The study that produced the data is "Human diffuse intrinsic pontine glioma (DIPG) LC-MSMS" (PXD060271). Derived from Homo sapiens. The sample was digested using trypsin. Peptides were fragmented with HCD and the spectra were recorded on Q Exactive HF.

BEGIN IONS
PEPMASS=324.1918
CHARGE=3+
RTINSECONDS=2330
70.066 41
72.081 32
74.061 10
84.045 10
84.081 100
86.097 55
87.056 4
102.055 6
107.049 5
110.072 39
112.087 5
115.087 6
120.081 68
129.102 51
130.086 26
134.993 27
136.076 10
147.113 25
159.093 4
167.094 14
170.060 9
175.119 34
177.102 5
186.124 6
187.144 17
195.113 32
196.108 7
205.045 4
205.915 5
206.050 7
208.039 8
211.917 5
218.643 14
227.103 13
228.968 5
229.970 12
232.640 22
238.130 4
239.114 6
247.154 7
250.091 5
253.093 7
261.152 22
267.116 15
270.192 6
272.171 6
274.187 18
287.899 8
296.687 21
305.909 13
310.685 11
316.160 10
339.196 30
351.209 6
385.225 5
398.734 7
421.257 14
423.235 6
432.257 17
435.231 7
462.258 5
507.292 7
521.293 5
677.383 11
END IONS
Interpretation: RIH[Carbamidomethyl]GVGFK
Reliability: strong, 85%
Other possibilities: nothing close
Modifications: carbamidomethylation on H3
Formula: C44H71N15O10
Calculated monoisotopic mass: 969.5508 Da
Protein match: Large ribosomal subunit protein eL31 (RPL31, P62899)
Residues: 32-39
Organism: Homo sapiens
Precursor neutral mass: 969.554 Da
Residues whose order the peaks leave open: R1-I2
Fragment ions: {"y1+": 147.11, "y1++": 74.06, "y5+": 507.29, "b2+": 270.19, "b3++": 232.64, "b4+": 521.29, "b4++": 261.15, "b5++": 310.69, "b6+": 677.38, "b6++": 339.20, "y1-H2O+": 129.10, "y1-NH3+": 130.09, "y4-H2O+": 432.26, "imm. V": 72.08, "imm. K-NH3": 84.08, "imm. L/I": 86.10, "imm. H": 110.07, "imm. R-NH3": 112.09, "imm. F": 120.08}